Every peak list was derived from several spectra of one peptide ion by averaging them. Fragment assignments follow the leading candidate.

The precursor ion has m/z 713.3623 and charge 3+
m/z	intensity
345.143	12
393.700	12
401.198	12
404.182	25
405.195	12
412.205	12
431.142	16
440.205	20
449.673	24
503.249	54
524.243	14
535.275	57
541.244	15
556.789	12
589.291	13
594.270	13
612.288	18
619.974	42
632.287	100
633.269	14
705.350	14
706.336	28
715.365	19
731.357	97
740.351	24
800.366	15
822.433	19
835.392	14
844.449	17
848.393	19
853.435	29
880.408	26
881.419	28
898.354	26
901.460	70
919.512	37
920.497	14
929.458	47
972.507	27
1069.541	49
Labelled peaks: 404.182 is y4+ | 503.249 is y5+ | 632.287 is y6+ | 731.357 is y7+ | 844.449 is y8+ | 901.460 is y9+ | 972.507 is y10+ | 535.275 is y11++ | 440.205 is b5+ | 541.244 is b6+ | 612.288 is b7+ | 740.351 is b8+ | 853.435 is b9+ | 594.270 is b7-H2O+
Candidates, best first: {"DGPGLTAQLSEPAGLVEVGDGR": 0.99}
Chemical formula: C90H148N26O34
Share of listed intensity explained: 51%
Order not fixed by the main ion series: D1-L5, S10-E11, G19-R22

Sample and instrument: Sample from Zea mays. Spectra were acquired by CID fragmentation.